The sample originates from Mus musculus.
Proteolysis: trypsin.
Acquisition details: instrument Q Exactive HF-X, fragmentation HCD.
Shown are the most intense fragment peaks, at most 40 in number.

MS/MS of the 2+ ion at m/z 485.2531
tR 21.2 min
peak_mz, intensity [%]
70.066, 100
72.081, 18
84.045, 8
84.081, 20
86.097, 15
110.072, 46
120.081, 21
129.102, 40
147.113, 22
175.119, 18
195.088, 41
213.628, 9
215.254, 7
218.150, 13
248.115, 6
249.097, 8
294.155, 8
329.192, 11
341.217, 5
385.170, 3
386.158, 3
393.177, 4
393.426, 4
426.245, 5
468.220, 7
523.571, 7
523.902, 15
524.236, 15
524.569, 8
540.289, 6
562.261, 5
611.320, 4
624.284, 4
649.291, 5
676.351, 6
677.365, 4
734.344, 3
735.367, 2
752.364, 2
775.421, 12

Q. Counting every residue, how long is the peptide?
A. Peptide length = 9 residues.

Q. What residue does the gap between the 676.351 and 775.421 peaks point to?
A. Spacing 99.070 -> valine (V), residue mass 99.068.

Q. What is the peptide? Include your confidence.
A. GHVELSEAK, 95%

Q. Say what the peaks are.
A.
imm. V: 72.08
imm. E-H2O: 84.05
imm. K-NH3: 84.08
imm. L/I: 86.10
imm. H: 110.07
y(1)-H2O: 129.10
y(1): 147.11
b(2): 195.09
y(2): 218.15
b(3): 294.16
y(6): 676.35
b(7)-H2O: 734.34
b(7): 752.36
y(7): 775.42